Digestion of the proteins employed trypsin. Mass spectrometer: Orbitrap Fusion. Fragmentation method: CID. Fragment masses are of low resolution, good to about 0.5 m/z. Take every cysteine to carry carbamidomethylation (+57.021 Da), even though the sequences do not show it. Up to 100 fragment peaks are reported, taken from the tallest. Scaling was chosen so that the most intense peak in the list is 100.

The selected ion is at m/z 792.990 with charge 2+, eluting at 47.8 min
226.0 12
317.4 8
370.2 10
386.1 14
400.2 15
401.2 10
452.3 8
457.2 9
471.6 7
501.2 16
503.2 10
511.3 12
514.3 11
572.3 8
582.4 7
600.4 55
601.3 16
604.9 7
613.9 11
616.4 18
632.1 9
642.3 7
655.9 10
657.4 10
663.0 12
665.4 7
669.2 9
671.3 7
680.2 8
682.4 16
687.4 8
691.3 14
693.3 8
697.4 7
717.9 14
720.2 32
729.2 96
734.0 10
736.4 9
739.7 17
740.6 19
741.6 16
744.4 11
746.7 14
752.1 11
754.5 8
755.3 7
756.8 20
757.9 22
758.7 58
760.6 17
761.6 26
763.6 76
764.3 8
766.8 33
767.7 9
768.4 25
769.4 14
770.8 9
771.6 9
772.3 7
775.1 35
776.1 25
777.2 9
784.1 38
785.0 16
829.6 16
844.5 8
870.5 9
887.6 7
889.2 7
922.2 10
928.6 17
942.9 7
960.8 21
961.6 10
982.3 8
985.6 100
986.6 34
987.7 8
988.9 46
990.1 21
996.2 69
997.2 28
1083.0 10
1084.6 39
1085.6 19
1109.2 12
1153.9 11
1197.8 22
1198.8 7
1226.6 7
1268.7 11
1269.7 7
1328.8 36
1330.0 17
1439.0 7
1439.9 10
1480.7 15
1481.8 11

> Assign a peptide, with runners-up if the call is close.
KKMLVGVNVLADAVK
Match confidence: 99%

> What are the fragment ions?
317.4  y3
370.2  b3-H2O
501.2  b4
503.2  y5
572.3  a5
582.4  b5-H2O
600.4  b5
601.3  b5+i
616.4  y6
657.4  b6
697.4  y7-H2O
720.2  b14(2+) or y14-H2O(2+)
729.2  y14(2+)
784.1  precursor-H2O(2+)
829.6  y8
870.5  b8
928.6  y9
985.6  y10
986.6  y10+i
1084.6  y11
1085.6  y11+i
1153.9  b11
1197.8  y12
1198.8  y12+i
1268.7  b12
1269.7  b12+i
1328.8  y13
1330.0  y13+i
1439.9  y14-NH3

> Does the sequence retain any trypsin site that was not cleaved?
2 (after K1 and K2).

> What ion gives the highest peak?
The ion observed at m/z 985.6 is y10. It represents the last 10 residues (GVNVLADAVK), charge 1+.

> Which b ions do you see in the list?
b4, b5, b6, b8, b11 and b12.